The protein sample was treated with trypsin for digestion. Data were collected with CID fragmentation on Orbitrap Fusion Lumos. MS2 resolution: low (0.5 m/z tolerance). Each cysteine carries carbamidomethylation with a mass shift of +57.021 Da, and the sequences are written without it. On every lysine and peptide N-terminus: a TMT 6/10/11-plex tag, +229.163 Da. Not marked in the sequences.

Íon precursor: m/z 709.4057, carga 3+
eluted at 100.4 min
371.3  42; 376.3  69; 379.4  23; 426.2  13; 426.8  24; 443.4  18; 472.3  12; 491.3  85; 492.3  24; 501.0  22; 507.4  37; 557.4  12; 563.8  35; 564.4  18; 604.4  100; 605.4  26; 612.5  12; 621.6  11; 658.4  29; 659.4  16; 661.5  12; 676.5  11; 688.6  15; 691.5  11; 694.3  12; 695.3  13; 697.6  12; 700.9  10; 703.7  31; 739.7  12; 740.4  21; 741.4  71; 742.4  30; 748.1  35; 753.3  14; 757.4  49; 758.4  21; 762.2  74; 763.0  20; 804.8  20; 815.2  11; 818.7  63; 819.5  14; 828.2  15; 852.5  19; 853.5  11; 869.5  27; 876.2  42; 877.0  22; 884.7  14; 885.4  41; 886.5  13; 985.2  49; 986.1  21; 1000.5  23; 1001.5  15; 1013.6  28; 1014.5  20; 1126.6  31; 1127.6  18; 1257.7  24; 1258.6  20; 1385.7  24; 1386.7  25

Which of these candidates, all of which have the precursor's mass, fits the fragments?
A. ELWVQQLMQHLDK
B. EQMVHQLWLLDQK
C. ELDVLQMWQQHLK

The answer is ELWVQQLMQHLDK, option A. Per candidate, the matched b and y ions number 23 for A, 5 for B and 6 for C.

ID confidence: 99%
Peaks accounted for: 376.3 y1 +K | 491.3 y2 +D | 604.4 y3 +L | 741.4 y4 +H | 371.3 y4^2+ | 869.5 y5 +Q | 1000.5 y6 +M | 501.0 y6^2+ | 557.4 y7^2+ +L | 621.6 y8^2+ +Q | 828.2 y11^2+ +WVQ | 884.7 y12^2+ +L | 472.3 b2 +EL | 658.4 b3 +W | 757.4 b4 +V | 885.4 b5 +Q | 1013.6 b6 +Q | 507.4 b6^2+ | 1126.6 b7 +L | 563.8 b7^2+ | 1257.7 b8 +M | 1385.7 b9 +Q | 762.2 b10^2+ +H | 818.7 b11^2+ +L | 876.2 b12^2+ +D | 852.5 y5-NH3 | 676.5 y9-H2O^2+ | 703.7 parent-H2O^3+ | 492.3 y2 isotope | 605.4 y3 isotope | 659.4 b3 isotope | 742.4 y4 isotope | 758.4 b4 isotope | 853.5 y5-NH3 isotope | 886.5 b5 isotope | 1001.5 y6 isotope | 1014.5 b6 isotope | 1127.6 b7 isotope | 1258.6 b8 isotope | 1386.7 b9 isotope